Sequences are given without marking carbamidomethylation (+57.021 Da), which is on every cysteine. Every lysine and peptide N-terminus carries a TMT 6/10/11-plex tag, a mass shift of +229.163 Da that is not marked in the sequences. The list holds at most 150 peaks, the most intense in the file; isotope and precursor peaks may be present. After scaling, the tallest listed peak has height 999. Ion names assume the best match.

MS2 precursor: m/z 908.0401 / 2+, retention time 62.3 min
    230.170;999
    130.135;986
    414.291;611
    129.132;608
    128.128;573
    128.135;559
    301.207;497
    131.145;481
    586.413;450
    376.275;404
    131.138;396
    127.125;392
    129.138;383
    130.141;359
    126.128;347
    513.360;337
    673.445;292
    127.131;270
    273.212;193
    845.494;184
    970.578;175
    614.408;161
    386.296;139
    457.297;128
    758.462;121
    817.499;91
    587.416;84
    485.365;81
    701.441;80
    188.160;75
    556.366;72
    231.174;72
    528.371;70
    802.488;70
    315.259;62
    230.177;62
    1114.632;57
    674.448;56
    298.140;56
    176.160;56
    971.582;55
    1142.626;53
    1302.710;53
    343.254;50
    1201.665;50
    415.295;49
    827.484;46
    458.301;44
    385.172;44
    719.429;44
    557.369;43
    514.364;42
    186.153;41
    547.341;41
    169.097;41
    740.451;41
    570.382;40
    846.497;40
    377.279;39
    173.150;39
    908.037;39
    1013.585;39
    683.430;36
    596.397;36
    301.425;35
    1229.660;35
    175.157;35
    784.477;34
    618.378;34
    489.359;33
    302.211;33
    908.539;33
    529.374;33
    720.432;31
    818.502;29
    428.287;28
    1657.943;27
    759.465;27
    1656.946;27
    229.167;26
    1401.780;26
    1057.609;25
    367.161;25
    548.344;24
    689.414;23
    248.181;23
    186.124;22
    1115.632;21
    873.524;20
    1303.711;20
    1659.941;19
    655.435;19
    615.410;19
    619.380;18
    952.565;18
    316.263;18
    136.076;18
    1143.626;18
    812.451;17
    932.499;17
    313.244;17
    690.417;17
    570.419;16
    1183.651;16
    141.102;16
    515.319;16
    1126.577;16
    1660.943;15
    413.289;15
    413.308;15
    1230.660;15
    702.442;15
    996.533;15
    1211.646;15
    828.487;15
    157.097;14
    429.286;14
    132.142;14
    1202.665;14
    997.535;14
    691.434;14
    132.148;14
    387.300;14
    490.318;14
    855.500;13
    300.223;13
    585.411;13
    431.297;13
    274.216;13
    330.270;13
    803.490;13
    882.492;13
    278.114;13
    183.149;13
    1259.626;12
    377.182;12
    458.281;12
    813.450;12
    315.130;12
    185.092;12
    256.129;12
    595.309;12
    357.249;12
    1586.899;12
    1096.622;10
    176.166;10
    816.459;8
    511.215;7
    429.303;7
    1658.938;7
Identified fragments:
126.13	reporter ion
127.13	reporter ion
127.13	reporter ion
128.13	reporter ion
128.14	reporter ion
129.13	reporter ion
129.14	reporter ion
130.14	reporter ion
130.14	reporter ion
131.14	reporter ion
131.15	reporter ion
132.14	reporter ion isotope
132.15	reporter ion isotope
141.10	internal PA-CO
157.10	internal SP-CO
169.10	internal PA
185.09	internal SP
230.17	tag ion
231.17	tag ion isotope
256.13	internal SPA
273.21	a1
274.22	a1 isotope
298.14	internal PAE
301.21	b1
302.21	b1 isotope
376.28	y1
377.28	y1 isotope
385.17	internal SPAE
386.30	a2
387.30	a2 isotope
414.29	b2
415.30	b2 isotope
485.37	a3
489.36	y2
513.36	b3
514.36	b3 isotope
586.41	y3
587.42	y3 isotope
595.31	internal PAESPL
596.40	b4-H2O
614.41	b4
615.41	b4 isotope
655.44	y4-H2O
673.45	y4
674.45	y4 isotope
683.43	b5-H2O
701.44	b5
702.44	b5 isotope
740.45	b6-H2O
758.46	b6
759.47	b6 isotope
784.48	y5-H2O
802.49	y5
803.49	y5 isotope
817.50	a7
818.50	a7 isotope
827.48	b7-H2O
828.49	b7-H2O isotope
845.49	b7
846.50	b7 isotope
873.52	y6
908.04	prec++
908.54	prec++ isotope
952.57	y7-H2O
970.58	y7
971.58	y7 isotope
1013.59	b9
1057.61	y8
1096.62	y9-H2O
1114.63	y9
1115.63	y9 isotope
1142.63	b10
1143.63	b10 isotope
1183.65	y10-H2O
1201.67	y10
1202.67	y10 isotope
1211.65	b11-H2O
1229.66	b11
1230.66	b11 isotope
1302.71	y11
1303.71	y11 isotope
1401.78	y12
Peptide candidates:
1. ALVTSGSPAESPLK: 99%
PTMs: only the fixed ones | Elemental formula: C75[13C]8H141N17[15N]2O25 | Theoretical neutral mass: 1814.0555 Da | Mass error: +5.6 ppm | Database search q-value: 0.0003 | Source protein: Capping protein inhibiting regulator of actin like (Cracdl, E9Q3M9) | Taxon: Mus musculus
Likely co-fragmented peptide: INVYYNEAAGNK/2 at m/z 907.50, with b2 457.30, y2 490.32, y3 547.34, b3 556.37, y4 618.38, y5 689.41, b4 719.43, b5 882.49, y7 932.50, b6 996.53

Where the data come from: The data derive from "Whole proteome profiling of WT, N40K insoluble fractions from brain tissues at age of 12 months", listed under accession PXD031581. The origin of the sample is Mus musculus. Hippocampus extracted with RIPA; insoluble pellet in 8 M urea/2% SDS, in-gel digestion, TMT labeling, basic pH RP-HPLC into 80 fractions, 2.5 h C18 nanoLC gradient, Q Exactive HF data-dependent MS/MS. Experimental condition: run type: fraction series; material: hippocampus; time: 12 months of age; extract: RIPA-insoluble fraction (8 M urea, 2% SDS); tmt mix: wild type and N40K transgenic; fraction: 15. Digested with trypsin. The mass spectrometer used was Q Exactive HF, with HCD as the fragmentation method.